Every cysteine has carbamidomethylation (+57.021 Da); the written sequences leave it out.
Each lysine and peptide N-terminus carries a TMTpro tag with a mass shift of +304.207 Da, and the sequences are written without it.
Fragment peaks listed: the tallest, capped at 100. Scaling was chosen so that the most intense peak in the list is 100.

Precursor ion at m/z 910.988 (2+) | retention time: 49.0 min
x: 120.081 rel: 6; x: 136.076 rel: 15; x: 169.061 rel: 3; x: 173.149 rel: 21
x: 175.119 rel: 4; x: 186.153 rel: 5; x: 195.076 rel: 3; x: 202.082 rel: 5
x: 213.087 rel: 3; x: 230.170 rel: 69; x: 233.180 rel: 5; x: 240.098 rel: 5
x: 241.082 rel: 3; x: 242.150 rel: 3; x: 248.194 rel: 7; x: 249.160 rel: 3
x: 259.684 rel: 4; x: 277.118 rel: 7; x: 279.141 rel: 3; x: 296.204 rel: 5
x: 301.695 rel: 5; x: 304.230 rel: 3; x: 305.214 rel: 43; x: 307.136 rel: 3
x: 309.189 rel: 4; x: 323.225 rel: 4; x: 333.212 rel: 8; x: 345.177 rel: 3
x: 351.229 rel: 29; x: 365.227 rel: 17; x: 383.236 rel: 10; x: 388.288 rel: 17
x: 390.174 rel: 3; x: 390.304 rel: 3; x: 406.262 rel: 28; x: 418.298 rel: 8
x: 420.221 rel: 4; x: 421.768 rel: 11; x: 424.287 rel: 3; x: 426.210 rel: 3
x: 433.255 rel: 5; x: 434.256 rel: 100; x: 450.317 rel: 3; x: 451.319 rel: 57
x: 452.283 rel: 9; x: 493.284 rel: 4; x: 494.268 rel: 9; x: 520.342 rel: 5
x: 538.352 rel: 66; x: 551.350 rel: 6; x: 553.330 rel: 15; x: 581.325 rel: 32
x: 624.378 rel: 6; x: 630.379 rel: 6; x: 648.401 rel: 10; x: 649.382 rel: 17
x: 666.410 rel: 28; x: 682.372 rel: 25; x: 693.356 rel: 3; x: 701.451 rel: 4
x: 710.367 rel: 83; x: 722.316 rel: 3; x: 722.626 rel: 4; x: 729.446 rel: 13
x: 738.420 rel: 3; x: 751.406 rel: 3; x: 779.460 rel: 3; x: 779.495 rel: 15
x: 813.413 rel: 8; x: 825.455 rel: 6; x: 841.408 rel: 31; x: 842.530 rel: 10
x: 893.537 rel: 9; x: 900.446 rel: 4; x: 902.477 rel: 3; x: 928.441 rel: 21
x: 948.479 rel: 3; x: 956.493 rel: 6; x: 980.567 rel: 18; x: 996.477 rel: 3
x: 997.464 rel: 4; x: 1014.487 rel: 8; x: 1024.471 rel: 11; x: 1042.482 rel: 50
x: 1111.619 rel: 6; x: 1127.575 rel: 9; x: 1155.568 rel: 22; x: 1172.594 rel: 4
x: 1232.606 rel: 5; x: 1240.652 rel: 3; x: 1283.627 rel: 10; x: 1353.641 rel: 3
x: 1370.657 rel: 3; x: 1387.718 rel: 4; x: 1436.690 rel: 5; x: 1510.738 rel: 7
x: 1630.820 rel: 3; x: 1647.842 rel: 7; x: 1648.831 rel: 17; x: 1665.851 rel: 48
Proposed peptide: EFEMSNLQSK
Confidence in the match: almost certain
Modified residues: only the fixed ones; Intensity explained: 60%; Observed mass: 1819.961 Da
Peak identities:
434.256	b1
710.367	b3
538.352	y2
451.319	y1
1042.482	b6
305.214	intact tag
581.325	b2
841.408	b4
406.262	a1
666.410	y3
682.372	a3
1155.568	b7
928.441	b5
980.567	y6
649.382	y3-NH3
779.495	y4
553.330	a2
1024.471	b6-H2O
1283.627	b8
648.401	y3-H2O
893.537	y5
1127.575	a7
813.413	a4
1014.487	a6
277.118	internal FE
1111.619	y7
120.081	imm F
202.082	internal SN
520.342	y2-H2O
900.446	a5
1387.718	y9
242.150	internal LQ
902.477	p-NH3²⁺
1353.641	b9-NH3
1240.652	y8
1370.657	b9

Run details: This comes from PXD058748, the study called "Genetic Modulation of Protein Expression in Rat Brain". The sample was obtained from Rattus norvegicus. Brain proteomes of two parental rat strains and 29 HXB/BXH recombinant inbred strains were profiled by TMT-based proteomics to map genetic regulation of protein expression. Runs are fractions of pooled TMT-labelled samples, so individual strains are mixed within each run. Sample details: material: whole brain. The digest was prepared with trypsin. Instrument = Orbitrap Fusion; fragmentation = HCD.